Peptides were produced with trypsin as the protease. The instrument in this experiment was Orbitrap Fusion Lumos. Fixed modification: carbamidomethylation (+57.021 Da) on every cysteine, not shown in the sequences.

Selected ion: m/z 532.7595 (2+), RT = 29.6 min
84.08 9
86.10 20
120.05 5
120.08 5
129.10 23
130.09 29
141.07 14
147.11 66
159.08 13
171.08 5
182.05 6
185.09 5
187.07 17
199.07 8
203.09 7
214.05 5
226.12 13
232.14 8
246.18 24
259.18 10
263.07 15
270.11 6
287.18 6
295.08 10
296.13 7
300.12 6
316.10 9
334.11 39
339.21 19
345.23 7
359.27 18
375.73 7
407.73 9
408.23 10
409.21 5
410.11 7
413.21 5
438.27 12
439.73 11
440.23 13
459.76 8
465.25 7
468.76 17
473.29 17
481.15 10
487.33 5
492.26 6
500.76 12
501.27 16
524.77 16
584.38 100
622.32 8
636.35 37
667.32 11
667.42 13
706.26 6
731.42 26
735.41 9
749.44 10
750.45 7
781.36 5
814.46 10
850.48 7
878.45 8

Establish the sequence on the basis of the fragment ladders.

Converting the precursor at m/z 532.7595 (2+) to neutral mass gives 1063.504 Da.

y ions read from the C-terminal end; the starting point is water plus a proton (19.018):
y1 147.11: +128.09 = K
y2 246.18: +99.07 = V
y3 359.27: +113.09 = L/I
y4 487.33: +128.06 = Q
y5 584.38: +97.05 = P
y6 731.42: +147.04 = M(+15.99)
y7 878.45: +147.03 = M(+15.99)
The gap from the last y ion to the whole peptide (MH+) is 186.06, which corresponds to tentatively W, or A + D, or E + G, order unknown

The b series is read from the N-terminus and starts from a proton (1.007):
b? 187.07: +186.06 = tentatively W, or A + D, or E + G, order unknown
b? 334.11: +147.04 = M(+15.99)
b? 481.15: +147.04 = M(+15.99)
b? 706.26: +225.11 = tentatively P + Q, order unknown
Difference between MH+ less water and the last b ion: 340.24 = a stretch of undetermined residues

Putting the steps together: {186.06}M[Oxidation]M[Oxidation]PQLVK. This is not a full sequence. Leu and Ile weigh the same, so both are written L.

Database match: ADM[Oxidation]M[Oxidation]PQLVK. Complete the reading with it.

186.06 Da is AD, whose residues add up to 186.064.
Whole peptide: calculated 1063.504 Da, measured 1063.504.

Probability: 99%
Annotation:
584.38  y5
147.11  y1
334.11  b3
130.09  y1-NH3
731.42  y6
246.18  y2
129.10  y1-H2O
86.10  imm. L/I
339.21  PQL internal
359.27  y3
187.07  b2
263.07  DM[Oxidation] internal
159.08  a2
667.42  y6-CH4SO
226.12  PQ internal
500.76  p-CH4SO^2+
438.27  PQLV internal
439.73  y7^2+
481.15  b4
814.46  y7-CH4SO
295.08  M[Oxidation]M[Oxidation] internal
407.73  y7-CH4SO^2+
316.10  b3-H2O
84.08  imm. K-NH3
878.45  y7
410.11  DM[Oxidation]M[Oxidation] internal
270.11  b3-CH4SO
706.26  b6
487.33  y4